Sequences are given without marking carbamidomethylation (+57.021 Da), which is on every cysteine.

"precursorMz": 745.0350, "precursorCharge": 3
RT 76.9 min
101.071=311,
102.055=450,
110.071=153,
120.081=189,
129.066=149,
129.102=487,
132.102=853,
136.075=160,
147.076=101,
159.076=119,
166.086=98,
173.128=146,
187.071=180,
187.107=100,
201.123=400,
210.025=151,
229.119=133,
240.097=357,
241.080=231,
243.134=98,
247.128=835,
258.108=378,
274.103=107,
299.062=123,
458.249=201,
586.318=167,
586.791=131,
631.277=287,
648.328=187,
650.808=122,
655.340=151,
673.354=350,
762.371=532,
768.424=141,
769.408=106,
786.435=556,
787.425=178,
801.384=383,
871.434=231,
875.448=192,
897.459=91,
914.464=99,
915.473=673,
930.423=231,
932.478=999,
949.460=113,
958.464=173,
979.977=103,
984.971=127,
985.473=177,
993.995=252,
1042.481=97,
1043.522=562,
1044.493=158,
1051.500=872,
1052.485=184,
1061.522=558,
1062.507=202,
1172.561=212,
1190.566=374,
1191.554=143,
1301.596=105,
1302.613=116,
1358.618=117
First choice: KSIEQSIEQEEGLNRSSADL [99%]
Chemical formula: C91H153N27O38
Precursor error: -1.7 ppm
Species: Homo sapiens
Observed mass: 2232.083 Da
Fragment annotation: 101.071: imm Q, 102.055: imm E, 132.102: y1, 159.076: int. SA, 173.128: int. SI-28, 187.071: int. EG, 201.123: int. SI, 229.119: y2-18, 240.097: int. EQ-18, 243.134: int. IE, 247.128: y2, 258.108: int. EQ, 274.103: int. SAD, 458.249: b8^2+, 586.318: b5, 586.791: b10^2+, 648.328: y6, 650.808: y12-18^2+, 655.340: b6-18, 673.354: b6, 762.371: y7, 768.424: b7-18, 769.408: b7-17, 786.435: b7, 871.434: b15^2+, 875.448: y8, 897.459: b8-18, 914.464: y9-18, 915.473: b8, 932.478: y9, 949.460: b17-18^2+, 958.464: b17^2+, 984.971: b18-18^2+, 985.473: b18-17^2+, 993.995: b18^2+, 1042.481: b19-18^2+, 1043.522: b9, 1044.493: y10-17, 1051.500: b19^2+, 1061.522: y10, 1172.561: b10, 1190.566: y11, 1301.596: b11, 1358.618: b12

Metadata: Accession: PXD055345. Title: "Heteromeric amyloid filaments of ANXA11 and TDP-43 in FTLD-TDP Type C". The specimen is from Homo sapiens. Digested with chymotrypsin. The measurements used Q Exactive Plus as the mass spectrometer and HCD for fragmentation.